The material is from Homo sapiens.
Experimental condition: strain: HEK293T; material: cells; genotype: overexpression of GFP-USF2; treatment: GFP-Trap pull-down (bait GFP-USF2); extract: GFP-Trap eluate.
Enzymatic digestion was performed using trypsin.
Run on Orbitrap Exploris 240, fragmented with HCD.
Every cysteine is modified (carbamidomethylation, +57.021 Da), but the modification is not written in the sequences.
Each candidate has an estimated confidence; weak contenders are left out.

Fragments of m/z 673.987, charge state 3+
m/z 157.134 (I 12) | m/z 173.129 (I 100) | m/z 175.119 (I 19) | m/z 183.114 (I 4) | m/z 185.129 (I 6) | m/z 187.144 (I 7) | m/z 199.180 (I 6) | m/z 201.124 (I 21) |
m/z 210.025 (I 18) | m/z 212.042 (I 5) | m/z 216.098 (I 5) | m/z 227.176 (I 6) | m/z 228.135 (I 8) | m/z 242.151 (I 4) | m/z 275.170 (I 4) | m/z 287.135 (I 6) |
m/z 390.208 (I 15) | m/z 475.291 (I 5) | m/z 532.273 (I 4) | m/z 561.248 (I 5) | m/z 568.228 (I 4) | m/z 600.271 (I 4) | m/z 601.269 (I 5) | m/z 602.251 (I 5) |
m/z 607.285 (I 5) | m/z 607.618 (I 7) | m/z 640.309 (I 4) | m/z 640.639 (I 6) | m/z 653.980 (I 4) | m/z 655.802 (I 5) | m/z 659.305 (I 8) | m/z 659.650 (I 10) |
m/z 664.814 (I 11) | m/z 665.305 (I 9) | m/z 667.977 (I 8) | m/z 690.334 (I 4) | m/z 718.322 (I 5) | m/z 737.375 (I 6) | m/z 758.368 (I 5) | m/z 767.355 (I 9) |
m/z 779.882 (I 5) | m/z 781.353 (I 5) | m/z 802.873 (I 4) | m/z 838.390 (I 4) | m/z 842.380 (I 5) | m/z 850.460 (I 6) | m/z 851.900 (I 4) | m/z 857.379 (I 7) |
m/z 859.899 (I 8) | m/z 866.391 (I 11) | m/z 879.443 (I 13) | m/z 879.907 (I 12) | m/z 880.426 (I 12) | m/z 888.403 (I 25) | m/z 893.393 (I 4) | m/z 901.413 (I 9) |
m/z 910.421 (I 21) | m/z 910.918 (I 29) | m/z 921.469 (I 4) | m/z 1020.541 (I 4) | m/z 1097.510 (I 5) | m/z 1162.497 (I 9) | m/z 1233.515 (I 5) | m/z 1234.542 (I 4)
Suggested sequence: TVTNAVVTVPAYFNDSQR + a potassium ion in place of a proton (+37.956 Da) (site open)
Estimated confidence: uncertain
Alternative assignments: none close
Observed mass: 2018.939 Da
Assigned peaks:
173.129  a2
175.119  y1
183.114  b2-H2O
201.124  b2
287.135  int(TNA)
390.208  y3
568.228  y9(2+)
607.285  y16(3+)
607.618  y16(3+) isotope
640.309  y17(3+)
640.639  y17(3+) isotope
667.977  p-H2O(3+)
767.355  y13(2+)
802.873  y14(2+)
859.899  y15(2+)
901.413  y16-H2O(2+)
910.421  y16(2+)
910.918  y16(2+) isotope
1234.542  y10